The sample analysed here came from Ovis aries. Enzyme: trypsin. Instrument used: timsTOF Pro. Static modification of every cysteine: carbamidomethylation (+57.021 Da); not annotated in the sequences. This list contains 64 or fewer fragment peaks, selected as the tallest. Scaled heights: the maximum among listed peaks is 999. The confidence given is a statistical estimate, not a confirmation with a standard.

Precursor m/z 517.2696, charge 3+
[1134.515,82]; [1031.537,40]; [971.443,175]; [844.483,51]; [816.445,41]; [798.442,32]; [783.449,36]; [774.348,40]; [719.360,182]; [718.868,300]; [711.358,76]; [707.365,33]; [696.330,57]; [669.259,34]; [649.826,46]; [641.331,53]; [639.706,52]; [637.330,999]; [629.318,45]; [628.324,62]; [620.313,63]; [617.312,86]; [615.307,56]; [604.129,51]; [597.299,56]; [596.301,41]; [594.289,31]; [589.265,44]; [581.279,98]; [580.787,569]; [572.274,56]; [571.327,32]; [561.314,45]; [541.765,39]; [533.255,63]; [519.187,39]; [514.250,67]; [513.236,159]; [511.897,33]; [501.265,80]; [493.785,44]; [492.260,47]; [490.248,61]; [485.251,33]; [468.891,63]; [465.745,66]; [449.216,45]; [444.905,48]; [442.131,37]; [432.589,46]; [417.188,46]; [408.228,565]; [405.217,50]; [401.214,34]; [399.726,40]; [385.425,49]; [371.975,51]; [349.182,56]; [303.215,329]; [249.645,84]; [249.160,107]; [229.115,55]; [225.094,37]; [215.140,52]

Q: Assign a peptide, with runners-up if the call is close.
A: IYLETDPSGRDKR (0.99)

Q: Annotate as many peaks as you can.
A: 249.160 a2; 303.215 y2; 401.214 y3-NH3; 408.228 y7²⁺; 465.745 y8²⁺; 501.265 b4-H2O; 572.274 y10-NH3²⁺; 580.787 y10²⁺; 628.324 y11-H2O²⁺; 637.330 y11²⁺; 718.868 y12²⁺; 1031.537 y9

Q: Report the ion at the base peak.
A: The ion y11²⁺ gives the peak at m/z 637.330; it corresponds to the last 11 residues (LETDPSGRDKR), charge 2+.

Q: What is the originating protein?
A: Scinderin (SCIN, A0AC11AS03), residues 676 to 688.